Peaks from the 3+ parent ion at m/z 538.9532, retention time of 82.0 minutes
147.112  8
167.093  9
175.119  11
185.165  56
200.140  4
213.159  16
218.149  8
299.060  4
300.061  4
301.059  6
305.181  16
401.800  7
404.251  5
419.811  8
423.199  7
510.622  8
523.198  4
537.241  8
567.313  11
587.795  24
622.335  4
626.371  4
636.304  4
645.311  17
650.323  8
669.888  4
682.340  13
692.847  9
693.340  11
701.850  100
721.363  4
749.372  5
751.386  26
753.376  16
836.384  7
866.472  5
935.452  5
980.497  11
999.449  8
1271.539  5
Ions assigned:
| m/z | ion |
|---|---|
| 147.112 | y1 |
| 185.165 | a2 |
| 200.140 | y2-H2O |
| 213.159 | b2 |
| 218.149 | y2 |
| 305.181 | y3 |
| 404.251 | y4 |
| 423.199 | internal LDH(cam) |
| 537.241 | internal LDH(cam)N |
| 567.313 | y5 |
| 587.795 | y10^2+ |
| 636.304 | y11-H2O^2+ |
| 645.311 | y11^2+ |
| 682.340 | y6 |
| 692.847 | y12-H2O^2+ |
| 693.340 | y12-NH3^2+ |
| 701.850 | y12^2+ |
| 751.386 | y13^2+ |
| 753.376 | y7 |
| 980.497 | y9 |
Putative IDs:
1. LVLDH(cam)NIADYVSAK - probable, 90%
Modifications: carbamidomethylation on H5 | Formula: C72H115N19O23 | Precursor mass error: -2.2 ppm | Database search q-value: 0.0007

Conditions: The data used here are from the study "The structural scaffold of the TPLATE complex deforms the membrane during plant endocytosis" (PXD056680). The sample under study is from Arabidopsis thaliana. Digestion protease: trypsin.